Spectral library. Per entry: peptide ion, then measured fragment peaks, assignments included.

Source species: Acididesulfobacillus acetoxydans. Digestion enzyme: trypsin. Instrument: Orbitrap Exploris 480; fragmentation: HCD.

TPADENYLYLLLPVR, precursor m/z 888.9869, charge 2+
<pre>
100.305(741)
110.072(853)
120.081(1343)
129.103(2312)
136.076(1220) "imm(Y)"
169.099(1301) "int PA"
171.115(3603) "a2"
175.120(2613) "y1"
199.109(3315) "b2"
200.119(810)
252.137(1561) "b3-H2O"
270.147(1980) "b3"
284.125(1876) "int PAD"
354.217(1103) "y3-NH3"
371.241(9999) "y3"
385.175(3640) "b4"
413.168(2588) "int PADE"
484.327(5933) "y4"
510.190(1339)
514.218(1814) "b5"
597.410(5336) "y5"
598.421(954)
611.232(1610) "b6-NH3"
628.257(1302) "b6"
673.240(1107)
690.277(1157) "int PADENY"
710.496(5363) "y6"
775.893(886)
791.323(2081) "b7"
792.340(1025)
832.471(1215)
838.458(2592) "y14^2+"
873.560(9066) "y7"
879.967(1293) "p-H2O^2+"
986.651(7654) "y8"
1149.705(3611) "y9"
1169.626(1003)
1263.745(4246) "y10"
1392.796(2861) "y11"
1393.808(3012) "y11 M+1"
1507.833(3429) "y12"
1508.831(3835) "y12 M+1"
1578.866(3171) "y13"
1579.881(3693) "y13 M+1"
</pre>
Posterior probability: 99%